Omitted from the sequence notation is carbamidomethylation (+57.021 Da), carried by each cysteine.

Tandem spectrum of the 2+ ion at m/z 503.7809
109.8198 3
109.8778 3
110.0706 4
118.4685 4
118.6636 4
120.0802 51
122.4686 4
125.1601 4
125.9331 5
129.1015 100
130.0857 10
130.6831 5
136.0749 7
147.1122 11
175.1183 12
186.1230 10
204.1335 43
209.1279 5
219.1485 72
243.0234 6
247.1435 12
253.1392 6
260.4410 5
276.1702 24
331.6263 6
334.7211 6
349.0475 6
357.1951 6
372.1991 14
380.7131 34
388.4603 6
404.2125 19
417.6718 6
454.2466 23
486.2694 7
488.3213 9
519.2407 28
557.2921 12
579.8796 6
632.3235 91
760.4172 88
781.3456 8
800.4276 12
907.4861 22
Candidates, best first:
1) VFKLDAEGK, probability 0.99
Modifications: none; Chemical formula: C46H75N11O14; Error: -2.2 ppm; Intensity explained: 81%; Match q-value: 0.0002; Species: Flavobacterium johnsoniae
Annotated peaks:
- 120.0802: immonium F
- 129.1015: y1-H2O
- 130.0857: y1-NH3
- 147.1122: y1
- 186.1230: y2-H2O
- 204.1335: y2
- 219.1485: a2
- 247.1435: b2
- 276.1702: internal FK
- 372.1991: y7-NH3^2
- 380.7131: y7^2
- 404.2125: y4
- 454.2466: y8^2
- 488.3213: b4
- 519.2407: y5
- 632.3235: y6
- 760.4172: y7
- 907.4861: y8

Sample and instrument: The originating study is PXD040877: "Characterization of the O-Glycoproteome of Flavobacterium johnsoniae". The sample was prepared from Flavobacterium johnsoniae UW101. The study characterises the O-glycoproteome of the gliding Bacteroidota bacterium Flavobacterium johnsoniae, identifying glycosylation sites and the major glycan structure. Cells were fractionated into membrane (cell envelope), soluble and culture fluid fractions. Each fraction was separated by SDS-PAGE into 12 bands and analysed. Recorded for this sample: strain: UW101; extract: SDS-PAGE gel bands, trypsin digest. Proteolysis was carried out with trypsin. Analysis was carried out on Orbitrap Fusion Lumos.